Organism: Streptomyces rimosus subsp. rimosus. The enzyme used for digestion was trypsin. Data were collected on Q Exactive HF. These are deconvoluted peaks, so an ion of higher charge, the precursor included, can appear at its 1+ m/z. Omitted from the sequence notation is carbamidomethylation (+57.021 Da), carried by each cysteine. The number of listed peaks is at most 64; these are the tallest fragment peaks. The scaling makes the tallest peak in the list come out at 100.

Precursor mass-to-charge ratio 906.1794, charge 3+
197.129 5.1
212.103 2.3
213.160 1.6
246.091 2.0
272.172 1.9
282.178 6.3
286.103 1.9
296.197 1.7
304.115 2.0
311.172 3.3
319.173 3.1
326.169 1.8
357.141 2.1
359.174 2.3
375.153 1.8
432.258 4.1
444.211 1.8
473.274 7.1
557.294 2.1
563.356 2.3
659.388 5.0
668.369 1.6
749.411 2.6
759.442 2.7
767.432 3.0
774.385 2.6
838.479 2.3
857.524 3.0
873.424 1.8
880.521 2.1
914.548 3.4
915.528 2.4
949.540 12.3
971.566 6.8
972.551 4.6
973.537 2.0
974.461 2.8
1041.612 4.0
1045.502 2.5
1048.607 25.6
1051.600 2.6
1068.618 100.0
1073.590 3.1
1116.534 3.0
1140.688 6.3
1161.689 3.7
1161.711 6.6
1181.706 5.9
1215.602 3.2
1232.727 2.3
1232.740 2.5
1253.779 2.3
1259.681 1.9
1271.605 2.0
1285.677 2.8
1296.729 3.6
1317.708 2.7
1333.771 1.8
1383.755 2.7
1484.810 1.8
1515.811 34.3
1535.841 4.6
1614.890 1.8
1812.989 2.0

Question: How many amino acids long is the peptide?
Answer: 28 residues in total.

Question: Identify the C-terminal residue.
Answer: It is arginine (R).

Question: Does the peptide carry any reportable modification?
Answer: No.

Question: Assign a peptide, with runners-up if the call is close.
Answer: APLPALSLGEVLATSDLPGGVVNILSGR, high, 99%

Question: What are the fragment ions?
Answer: [(212.103, "int(PGG)"), (213.160, "int(VL)"), (282.178, "b3"), (286.103, "int(TSD-H2O)"), (304.115, "int(TSD)"), (311.172, "int(PGGV)"), (319.173, "y3"), (326.169, "int(DLP)"), (375.153, "int(ATSD)"), (432.258, "y4"), (563.356, "b6"), (659.388, "y6"), (857.524, "y8"), (914.548, "y9"), (949.540, "b10"), (971.566, "y10"), (1048.607, "b11"), (1051.600, "y11-NH3"), (1068.618, "y11"), (1161.689, "b12"), (1181.706, "y12"), (1232.727, "b13"), (1296.729, "y13"), (1333.771, "b14"), (1383.755, "y14"), (1484.810, "y15"), (1535.841, "b16")]

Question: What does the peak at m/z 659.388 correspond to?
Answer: The ion observed at m/z 659.388 is y6. It represents the last 6 residues (NILSGR), charge 1+.

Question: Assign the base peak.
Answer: Ion y11 is the peak at m/z 1068.618: the last 11 residues (PGGVVNILSGR), charge 1+.